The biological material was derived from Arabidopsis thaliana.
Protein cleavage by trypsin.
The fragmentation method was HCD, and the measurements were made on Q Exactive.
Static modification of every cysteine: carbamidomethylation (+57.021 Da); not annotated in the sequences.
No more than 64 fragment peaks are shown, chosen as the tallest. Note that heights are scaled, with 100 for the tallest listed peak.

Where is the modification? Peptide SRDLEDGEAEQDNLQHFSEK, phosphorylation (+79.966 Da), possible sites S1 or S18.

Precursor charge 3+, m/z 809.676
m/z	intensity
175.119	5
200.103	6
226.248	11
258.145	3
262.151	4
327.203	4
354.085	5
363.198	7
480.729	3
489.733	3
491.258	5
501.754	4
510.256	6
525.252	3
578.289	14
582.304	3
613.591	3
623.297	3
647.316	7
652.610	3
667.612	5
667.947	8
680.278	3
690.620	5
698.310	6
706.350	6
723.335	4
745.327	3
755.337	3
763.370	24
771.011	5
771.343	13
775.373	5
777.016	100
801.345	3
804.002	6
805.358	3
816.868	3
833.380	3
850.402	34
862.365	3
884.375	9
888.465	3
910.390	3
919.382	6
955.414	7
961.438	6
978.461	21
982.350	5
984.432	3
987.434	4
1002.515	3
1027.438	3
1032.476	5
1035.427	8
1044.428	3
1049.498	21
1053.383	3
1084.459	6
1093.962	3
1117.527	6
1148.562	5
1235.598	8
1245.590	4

On the basis of y4 at 510.256, y5 at 647.316 and y9 at 1117.527, the site that fits is S1, not S18. So it is S1: S[Phospho]RDLEDGEAEQDNLQHFSEK.

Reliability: firm
Fragment matches: 777.016 is parent-H3PO4^3; 884.375 is b8-H3PO4; 647.316 is y5; 955.414 is b9-H3PO4; 1117.527 is y9; 698.310 is b6-H3PO4; 804.002 is parent-NH3^3; 510.256 is y4; 1084.459 is b10-H3PO4; 775.373 is y6; 982.350 is b8; 501.754 is y8^2; 723.335 is y12^2; 1245.590 is y10; 1027.438 is b18-H3PO4^2; 755.337 is b7-H3PO4; 1053.383 is b9; 910.390 is b16-H3PO4^2; 258.145 is y2-H2O; 623.297 is y10^2; 888.465 is y7